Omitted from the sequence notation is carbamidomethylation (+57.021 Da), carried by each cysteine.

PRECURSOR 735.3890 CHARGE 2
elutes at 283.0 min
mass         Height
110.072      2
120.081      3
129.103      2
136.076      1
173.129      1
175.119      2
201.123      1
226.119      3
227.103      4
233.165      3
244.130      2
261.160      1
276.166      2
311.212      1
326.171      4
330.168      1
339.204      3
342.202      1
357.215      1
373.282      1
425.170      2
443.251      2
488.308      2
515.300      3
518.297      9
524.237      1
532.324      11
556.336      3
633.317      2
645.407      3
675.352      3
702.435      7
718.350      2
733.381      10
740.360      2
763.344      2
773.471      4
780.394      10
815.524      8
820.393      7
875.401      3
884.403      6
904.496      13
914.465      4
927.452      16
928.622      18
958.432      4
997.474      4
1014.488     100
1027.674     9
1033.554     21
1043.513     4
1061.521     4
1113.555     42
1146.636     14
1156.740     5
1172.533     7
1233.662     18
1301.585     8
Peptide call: GVSLVSFFDLETR (confidence 99%)
PTMs: none; Formula: C67H104N16O21; Theoretical neutral mass: 1468.7562 Da; Explained intensity: 47%; Backbone bonds with an ion: 9 of 12; From protein: Putative transmembrane protein (BN1205_054570, V4ZBY1); Residues: 1439-1451; Measured neutral mass: 1468.763 Da
Fragment annotation: 120.081 imm F; 129.103 a2+; 173.129 internal-SL-CO; 175.119 y1+; 201.123 internal-SL; 226.119 b3-H2O+; 244.130 b3+; 276.166 y2+; 339.204 b4-H2O+; 357.215 b4+; 518.297 y4+; 633.317 y5+; 780.394 y6+; 927.452 y7+; 997.474 y8-NH3+; 1014.488 y8+; 1113.555 y9+
Likely interfering peptide: ESPEVLLTLDILK [z=2] - 373.282 y3+; 488.308 y4+; 702.435 y6+; 815.524 y7+; 1027.674 y9+

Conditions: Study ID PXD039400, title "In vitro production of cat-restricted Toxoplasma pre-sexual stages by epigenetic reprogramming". The study covers Homo sapiens and Toxoplasma gondii RH. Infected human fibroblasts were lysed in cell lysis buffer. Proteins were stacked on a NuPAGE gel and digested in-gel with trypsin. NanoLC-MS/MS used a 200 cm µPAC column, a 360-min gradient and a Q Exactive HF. The sample: strain: RH AP2XII-1 mAID / AP2XI-2 mAID; material: infected human foreskin fibroblast cells; genotype: AP2XII-1 and AP2XI-2 conditional double knockdown (auxin-inducible degron); treatment: indole-3-acetic acid (AP2 depletion); time: 48 h; medium: DMEM with 10% fetal bovine serum. Digested with trypsin. Data were collected on Q Exactive HF.